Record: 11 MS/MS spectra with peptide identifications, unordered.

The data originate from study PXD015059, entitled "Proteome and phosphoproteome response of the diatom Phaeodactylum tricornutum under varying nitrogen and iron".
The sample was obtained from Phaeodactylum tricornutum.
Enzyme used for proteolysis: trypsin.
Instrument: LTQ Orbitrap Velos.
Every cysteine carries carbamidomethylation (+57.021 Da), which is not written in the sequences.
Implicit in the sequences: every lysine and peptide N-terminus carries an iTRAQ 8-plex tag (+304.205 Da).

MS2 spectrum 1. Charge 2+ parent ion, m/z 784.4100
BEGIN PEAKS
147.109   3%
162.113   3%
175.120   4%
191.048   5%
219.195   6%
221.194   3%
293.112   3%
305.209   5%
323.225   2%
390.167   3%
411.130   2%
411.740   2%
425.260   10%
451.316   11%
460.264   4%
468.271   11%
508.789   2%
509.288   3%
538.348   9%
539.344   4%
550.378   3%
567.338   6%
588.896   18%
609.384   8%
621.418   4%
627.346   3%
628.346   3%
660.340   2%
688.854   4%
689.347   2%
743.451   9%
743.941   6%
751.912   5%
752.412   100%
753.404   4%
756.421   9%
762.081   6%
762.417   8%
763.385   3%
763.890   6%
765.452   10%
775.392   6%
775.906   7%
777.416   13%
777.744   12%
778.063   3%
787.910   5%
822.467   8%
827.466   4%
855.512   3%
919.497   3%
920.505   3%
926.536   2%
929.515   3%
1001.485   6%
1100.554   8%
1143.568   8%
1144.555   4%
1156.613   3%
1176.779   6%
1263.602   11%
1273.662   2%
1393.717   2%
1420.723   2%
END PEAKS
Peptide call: YVGSM[Oxidation]VADIHR
Posterior probability: 90%
PTMs: oxidation on M5
Calculated mass: 1566.8131 Da
Stretches of unproven order: G3-D8, I9-H10
Fragment matches:
ion	m/z
y1	175.120
y3	425.260
y9	1001.485
y10	1100.554
b1	468.271
b2	567.338
b8	1143.568
b10	1393.717
a2	539.344
precursor-CH4SO++	752.412
precursor-NH3++	775.906

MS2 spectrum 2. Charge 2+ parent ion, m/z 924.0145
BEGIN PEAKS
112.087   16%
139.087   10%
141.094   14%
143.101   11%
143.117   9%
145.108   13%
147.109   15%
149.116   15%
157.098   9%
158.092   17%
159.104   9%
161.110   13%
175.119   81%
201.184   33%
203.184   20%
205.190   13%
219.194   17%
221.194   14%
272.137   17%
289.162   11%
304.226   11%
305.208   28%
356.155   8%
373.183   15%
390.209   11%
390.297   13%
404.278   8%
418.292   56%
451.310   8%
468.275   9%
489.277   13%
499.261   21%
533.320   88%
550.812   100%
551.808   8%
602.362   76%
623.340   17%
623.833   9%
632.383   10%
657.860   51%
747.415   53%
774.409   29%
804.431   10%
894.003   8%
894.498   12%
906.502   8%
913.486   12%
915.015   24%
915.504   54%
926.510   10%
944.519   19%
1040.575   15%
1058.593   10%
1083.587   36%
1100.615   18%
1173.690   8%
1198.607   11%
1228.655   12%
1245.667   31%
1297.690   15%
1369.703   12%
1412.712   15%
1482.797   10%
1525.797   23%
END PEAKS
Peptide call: LDVDGLRGDIVTNR
Posterior probability: 99%
PTMs: only the fixed ones
Calculated mass: 1846.0215 Da
Stretches of unproven order: L6-R7, G8-D9
Fragment matches:
ion	m/z
y1	175.119
y2	289.162
y3	390.209
y4	489.277
y5	602.362
y7	774.409
y10	1100.615
y10++	550.812
y12++	657.860
b1	418.292
b2	533.320
b3	632.383
b4	747.415
b5	804.431
b9	1245.667
b9++	623.340
y1-NH3	158.092
y2-NH3	272.137
y3-NH3	373.183
y8-NH3	913.486
y10-NH3	1083.587
y11-NH3	1198.607
y12-NH3	1297.690
y13-NH3	1412.712
b9-NH3	1228.655
a1	390.297
precursor-H2O++	915.015
precursor-NH3++	915.504
imm(R-NH3)	112.087

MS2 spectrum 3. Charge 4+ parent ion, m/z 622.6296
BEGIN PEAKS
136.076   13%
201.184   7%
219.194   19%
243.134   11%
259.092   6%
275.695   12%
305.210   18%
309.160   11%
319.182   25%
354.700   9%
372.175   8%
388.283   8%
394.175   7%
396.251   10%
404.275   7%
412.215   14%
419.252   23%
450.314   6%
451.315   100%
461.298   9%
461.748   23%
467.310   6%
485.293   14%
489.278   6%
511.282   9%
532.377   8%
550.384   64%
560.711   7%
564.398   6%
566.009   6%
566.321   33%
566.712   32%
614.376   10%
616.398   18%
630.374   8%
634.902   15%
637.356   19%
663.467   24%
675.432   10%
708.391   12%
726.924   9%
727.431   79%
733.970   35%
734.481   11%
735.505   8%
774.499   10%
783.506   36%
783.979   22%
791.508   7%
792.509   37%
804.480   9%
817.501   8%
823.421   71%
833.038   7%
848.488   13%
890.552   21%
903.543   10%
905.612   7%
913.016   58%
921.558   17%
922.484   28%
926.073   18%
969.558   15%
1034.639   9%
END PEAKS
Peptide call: NFAADVVKLEEIVK
Posterior probability: 99%
PTMs: only the fixed ones
Calculated mass: 2486.4876 Da
Stretches of unproven order: none
Fragment matches:
ion	m/z
y1	451.315
y2	550.384
y2++	275.695
y3	663.467
y4	792.509
y5	921.558
y6	1034.639
y7++	733.970
y8++	783.506
y9++	833.038
y10++	890.552
y11++	926.073
b1	419.252
b2	566.321
b3	637.356
b4	708.391
b5	823.421
b6	922.484
b8++	727.431
b9++	783.979
b10++	848.488
b11++	913.016
b12++	969.558
y2-H2O	532.377
y4-H2O	774.499
y5-H2O	903.543
int(LE)	243.134
int(EE)	259.092
int(LEE)	372.175
int(KLE)	675.432
whole tag	305.210

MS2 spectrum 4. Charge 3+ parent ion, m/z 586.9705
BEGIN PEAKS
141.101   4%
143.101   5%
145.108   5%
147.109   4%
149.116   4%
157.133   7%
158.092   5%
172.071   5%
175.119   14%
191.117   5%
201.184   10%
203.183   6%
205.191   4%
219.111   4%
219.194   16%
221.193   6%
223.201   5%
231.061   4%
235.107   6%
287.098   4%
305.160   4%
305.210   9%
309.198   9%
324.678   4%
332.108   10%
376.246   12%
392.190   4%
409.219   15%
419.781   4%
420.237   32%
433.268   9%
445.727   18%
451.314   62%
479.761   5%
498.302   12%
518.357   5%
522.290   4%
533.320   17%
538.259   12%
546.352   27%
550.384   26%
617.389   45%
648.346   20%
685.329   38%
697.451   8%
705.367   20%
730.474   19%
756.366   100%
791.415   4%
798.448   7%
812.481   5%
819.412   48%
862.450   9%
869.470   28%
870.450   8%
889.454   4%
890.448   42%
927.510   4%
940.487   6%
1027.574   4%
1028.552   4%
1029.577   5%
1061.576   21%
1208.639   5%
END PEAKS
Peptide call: DIDGNAIAFESFR
Posterior probability: 99%
PTMs: only the fixed ones
Calculated mass: 1757.8891 Da
Stretches of unproven order: S11-F12
Fragment matches:
ion	m/z
y1	175.119
y3	409.219
y4	538.259
y5	685.329
y6	756.366
y8	940.487
b1	420.237
b2	533.320
b3	648.346
b4	705.367
b5	819.412
b6	890.448
y1-NH3	158.092
y2-NH3	305.160
y3-NH3	392.190
a5	791.415
a6	862.450
int(GN)	172.071
int(AF-CO)	191.117
int(AF)	219.111
int(SF)	235.107
int(DGN)	287.098
whole tag	305.210

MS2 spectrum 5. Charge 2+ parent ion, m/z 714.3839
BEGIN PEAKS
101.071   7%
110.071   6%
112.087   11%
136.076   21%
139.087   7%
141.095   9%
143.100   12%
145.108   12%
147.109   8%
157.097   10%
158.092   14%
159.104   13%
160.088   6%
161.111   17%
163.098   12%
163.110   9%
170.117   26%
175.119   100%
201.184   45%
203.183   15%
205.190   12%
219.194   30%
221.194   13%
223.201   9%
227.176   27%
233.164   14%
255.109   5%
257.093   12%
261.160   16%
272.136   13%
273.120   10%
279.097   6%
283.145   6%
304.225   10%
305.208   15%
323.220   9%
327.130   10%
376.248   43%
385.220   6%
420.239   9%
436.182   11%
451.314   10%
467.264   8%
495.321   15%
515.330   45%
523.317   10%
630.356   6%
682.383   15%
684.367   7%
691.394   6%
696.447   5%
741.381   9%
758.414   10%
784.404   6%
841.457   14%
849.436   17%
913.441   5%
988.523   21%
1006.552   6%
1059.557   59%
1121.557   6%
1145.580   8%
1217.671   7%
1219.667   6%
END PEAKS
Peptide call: AFM[Oxidation]QDILNR
Posterior probability: 99%
PTMs: oxidation on M3
Calculated mass: 1426.7545 Da
Stretches of unproven order: I6-N8
Fragment matches:
ion	m/z
y1	175.119
y4	515.330
y5	630.356
y6	758.414
b1	376.248
b2	523.317
b5	913.441
y1-NH3	158.092
y2-NH3	272.136
y3-NH3	385.220
y6-NH3	741.381
y7-CH4SO	841.457
y8-CH4SO	988.523
b5-CH4SO	849.436
a2	495.321
precursor-CH4SO++	682.383
imm(Q)	101.071
imm(R-NH3)	112.087

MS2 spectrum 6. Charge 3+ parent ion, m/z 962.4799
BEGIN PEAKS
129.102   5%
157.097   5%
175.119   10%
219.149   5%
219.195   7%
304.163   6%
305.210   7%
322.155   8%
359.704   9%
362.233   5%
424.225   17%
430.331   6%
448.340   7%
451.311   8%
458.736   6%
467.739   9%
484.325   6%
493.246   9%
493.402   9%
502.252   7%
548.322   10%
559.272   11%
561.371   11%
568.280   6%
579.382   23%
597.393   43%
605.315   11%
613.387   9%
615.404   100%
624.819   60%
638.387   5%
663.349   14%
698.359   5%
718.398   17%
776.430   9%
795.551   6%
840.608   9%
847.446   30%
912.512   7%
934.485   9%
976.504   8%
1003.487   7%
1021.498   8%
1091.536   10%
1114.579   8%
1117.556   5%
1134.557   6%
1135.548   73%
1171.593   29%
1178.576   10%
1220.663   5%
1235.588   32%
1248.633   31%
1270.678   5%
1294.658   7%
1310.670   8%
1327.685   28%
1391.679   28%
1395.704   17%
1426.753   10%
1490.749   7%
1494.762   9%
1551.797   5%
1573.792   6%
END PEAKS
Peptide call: GNELESSNIFVGVGSDEAIDLLM[Oxidation]R
Posterior probability: 99%
PTMs: oxidation on M23
Calculated mass: 2884.4431 Da
Stretches of unproven order: N2-E3, E17-A18
Fragment matches:
ion	m/z
y1	175.119
y2	322.155
y4	548.322
y5	663.349
y6	776.430
y8	976.504
y9	1091.536
y10	1178.576
y11	1235.588
y13	1391.679
y14	1490.749
b1	362.233
b3	605.315
b4	718.398
b5	847.446
b6	934.485
b7	1021.498
b8	1135.548
b9	1248.633
b10	1395.704
b11	1494.762
b12	1551.797
y4-CH4SO	484.325
y8-CH4SO	912.512
y11-CH4SO	1171.593
y13-CH4SO	1327.685
y14-CH4SO	1426.753
b7-H2O	1003.487
b8-H2O	1117.556
int(VG-CO)	129.102
int(VG)	157.097
int(FVG)	304.163
whole tag	305.210

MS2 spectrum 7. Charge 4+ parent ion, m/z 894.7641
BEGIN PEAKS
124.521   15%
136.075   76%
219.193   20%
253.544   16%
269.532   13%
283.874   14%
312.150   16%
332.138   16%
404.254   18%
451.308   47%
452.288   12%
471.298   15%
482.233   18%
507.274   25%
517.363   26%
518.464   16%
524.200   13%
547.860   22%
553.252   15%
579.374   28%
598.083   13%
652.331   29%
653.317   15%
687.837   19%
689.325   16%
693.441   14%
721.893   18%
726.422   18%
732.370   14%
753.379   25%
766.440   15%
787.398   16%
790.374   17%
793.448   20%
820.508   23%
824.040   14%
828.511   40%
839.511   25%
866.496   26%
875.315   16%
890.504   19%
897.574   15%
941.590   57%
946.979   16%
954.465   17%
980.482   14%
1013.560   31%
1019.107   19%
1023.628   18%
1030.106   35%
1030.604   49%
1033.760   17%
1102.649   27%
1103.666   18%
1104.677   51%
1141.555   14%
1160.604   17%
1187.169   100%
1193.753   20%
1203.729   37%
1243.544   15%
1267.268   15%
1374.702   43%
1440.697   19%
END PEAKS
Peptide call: IVPVDIYVPGCPPTAEALLYGLIQLQK
Posterior probability: 90%
PTMs: only the fixed ones
Calculated mass: 3575.0298 Da
Stretches of unproven order: I1-V2, P3-D5, P9-C11, P12-I23, Q24-L25, Q26-K27
Fragment matches:
ion	m/z
y2	579.374
y4	820.508
y16++	1030.106
y19++	1187.169
b2	517.363
b5	828.511
b6	941.590
b7	1104.677
b8	1203.729
precursor-NH3++++	890.504
imm(Y)	136.075
y16++ isotope	1030.604

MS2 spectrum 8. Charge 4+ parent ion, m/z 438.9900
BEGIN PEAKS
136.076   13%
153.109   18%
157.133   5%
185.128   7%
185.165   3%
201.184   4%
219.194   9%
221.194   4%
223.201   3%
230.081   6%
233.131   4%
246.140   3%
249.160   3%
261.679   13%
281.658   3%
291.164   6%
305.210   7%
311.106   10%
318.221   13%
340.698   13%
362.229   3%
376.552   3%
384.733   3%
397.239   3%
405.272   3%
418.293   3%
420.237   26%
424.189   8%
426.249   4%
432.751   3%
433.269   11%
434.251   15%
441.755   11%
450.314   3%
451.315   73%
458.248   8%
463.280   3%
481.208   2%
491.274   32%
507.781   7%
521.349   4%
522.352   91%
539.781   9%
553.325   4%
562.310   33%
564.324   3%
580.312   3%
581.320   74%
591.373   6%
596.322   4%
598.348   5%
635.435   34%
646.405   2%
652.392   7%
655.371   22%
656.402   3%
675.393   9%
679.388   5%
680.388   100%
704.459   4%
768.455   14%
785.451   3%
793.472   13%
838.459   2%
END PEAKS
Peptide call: DAALYM[Oxidation]IGM[Oxidation]K
Posterior probability: 99%
PTMs: oxidation on M6 and oxidation on M9
Calculated mass: 1751.9411 Da
Stretches of unproven order: none
Fragment matches:
ion	m/z
y1	451.315
y2	598.348
y3	655.371
y4	768.455
y4++	384.733
y5++	458.248
y6++	539.781
y7++	596.322
b1	420.237
b2	491.274
b3	562.310
b4	675.393
b5	838.459
y2-NH3	581.320
y2-NH3++	291.164
y3-CH4SO	591.373
y4-CH4SO	704.459
y5-CH4SO++	426.249
y6-CH4SO++	507.781
y7-CH4SO++	564.324
a2	463.280
int(AL-CO)	157.133
int(AL)	185.128
int(YM[Oxidation])	311.106
int(LYM[Oxidation])	424.189
int(YM[Oxidation]IG)	481.208
imm(Y)	136.076
whole tag	305.210

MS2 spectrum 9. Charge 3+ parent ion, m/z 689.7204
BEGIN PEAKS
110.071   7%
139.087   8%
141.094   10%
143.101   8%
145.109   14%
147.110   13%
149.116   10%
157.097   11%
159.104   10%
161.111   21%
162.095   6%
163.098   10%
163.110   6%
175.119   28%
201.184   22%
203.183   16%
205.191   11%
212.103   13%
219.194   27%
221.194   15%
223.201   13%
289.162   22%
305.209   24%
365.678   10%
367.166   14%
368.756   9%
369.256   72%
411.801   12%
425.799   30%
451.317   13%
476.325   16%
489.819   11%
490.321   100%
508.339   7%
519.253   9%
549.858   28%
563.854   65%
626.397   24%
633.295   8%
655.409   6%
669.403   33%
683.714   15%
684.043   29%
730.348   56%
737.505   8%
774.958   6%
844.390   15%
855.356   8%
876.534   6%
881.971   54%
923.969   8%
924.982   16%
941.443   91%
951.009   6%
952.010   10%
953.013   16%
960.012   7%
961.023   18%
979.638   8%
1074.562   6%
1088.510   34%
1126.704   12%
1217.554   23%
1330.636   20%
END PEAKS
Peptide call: KIEFPNPNTENR
Posterior probability: 99%
PTMs: only the fixed ones
Calculated mass: 2066.1370 Da
Stretches of unproven order: T9-E10
Fragment matches:
ion	m/z
y1	175.119
y2	289.162
y4	519.253
y5	633.295
y6	730.348
y6++	365.678
y7	844.390
y8	941.443
y9	1088.510
y10	1217.554
y11	1330.636
b1	737.505
b1++	369.256
b2++	425.799
b3	979.638
b3++	490.321
b4	1126.704
b4++	563.854
b6++	669.403
b8++	774.958
precursor-H2O+++	683.714
precursor-NH3+++	684.043
int(PN)	212.103

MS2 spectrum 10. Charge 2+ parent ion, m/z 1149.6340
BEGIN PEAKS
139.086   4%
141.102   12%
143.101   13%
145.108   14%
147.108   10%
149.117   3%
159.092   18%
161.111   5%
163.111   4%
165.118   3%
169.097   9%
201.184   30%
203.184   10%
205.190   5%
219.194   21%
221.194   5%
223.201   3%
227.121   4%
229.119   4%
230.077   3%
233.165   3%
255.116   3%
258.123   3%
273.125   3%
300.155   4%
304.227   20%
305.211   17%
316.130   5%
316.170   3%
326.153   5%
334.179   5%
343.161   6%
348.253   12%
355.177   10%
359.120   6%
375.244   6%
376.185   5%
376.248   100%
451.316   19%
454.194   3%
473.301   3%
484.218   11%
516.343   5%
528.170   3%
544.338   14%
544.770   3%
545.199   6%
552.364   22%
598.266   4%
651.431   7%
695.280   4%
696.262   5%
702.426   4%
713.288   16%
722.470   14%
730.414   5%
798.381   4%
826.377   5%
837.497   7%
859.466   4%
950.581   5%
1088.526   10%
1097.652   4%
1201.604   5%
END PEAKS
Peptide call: APAWENDLFLDAVTK
Posterior probability: 99%
PTMs: only the fixed ones
Calculated mass: 2297.2517 Da
Stretches of unproven order: N6-D7
Fragment matches:
ion	m/z
y1	451.316
y2	552.364
y3	651.431
y4	722.470
y5	837.497
y6	950.581
y7	1097.652
b1	376.248
b2	473.301
b3	544.338
b4	730.414
b5	859.466
b7	1088.526
b8	1201.604
a1	348.253
a3	516.343
a4	702.426
int(PA-CO)	141.102
int(PA)	169.097
int(DL)	229.119
int(ND)	230.077
int(AW)	258.123
int(LDA)	300.155
int(WE)	316.130
int(NDL)	343.161
int(PAW)	355.177
int(END)	359.120
int(DLF)	376.185
int(PAWE)	484.218
int(WEND)	545.199
int(PAWEND)	713.288
imm(W)	159.092
whole tag	305.211

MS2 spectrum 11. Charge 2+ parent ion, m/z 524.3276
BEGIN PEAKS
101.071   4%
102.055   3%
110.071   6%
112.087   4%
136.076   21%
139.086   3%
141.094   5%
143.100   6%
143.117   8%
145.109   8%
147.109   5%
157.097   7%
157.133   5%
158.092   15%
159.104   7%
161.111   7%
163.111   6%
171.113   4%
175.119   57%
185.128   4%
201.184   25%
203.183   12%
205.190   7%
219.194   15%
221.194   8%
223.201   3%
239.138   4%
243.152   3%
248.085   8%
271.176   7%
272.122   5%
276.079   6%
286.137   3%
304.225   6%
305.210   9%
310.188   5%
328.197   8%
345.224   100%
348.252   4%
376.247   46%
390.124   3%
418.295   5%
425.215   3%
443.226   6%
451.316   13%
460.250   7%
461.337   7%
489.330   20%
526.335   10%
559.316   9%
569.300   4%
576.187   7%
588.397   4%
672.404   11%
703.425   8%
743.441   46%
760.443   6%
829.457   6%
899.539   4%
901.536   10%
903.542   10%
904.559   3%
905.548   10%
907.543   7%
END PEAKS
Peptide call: AIVDGLR
Posterior probability: 99%
PTMs: only the fixed ones
Calculated mass: 1046.6391 Da
Stretches of unproven order: none
Fragment matches:
ion	m/z
y1	175.119
y3	345.224
y4	460.250
y5	559.316
y6	672.404
b1	376.247
b2	489.330
b3	588.397
b4	703.425
b5	760.443
y1-NH3	158.092
y2-NH3	271.176
y3-NH3	328.197
y4-NH3	443.226
a1	348.252
a2	461.337
int(GL-CO)	143.117
int(GL)	171.113
int(VDG)	272.122
int(DGL)	286.137
imm(R-NH3)	112.087
whole tag	305.210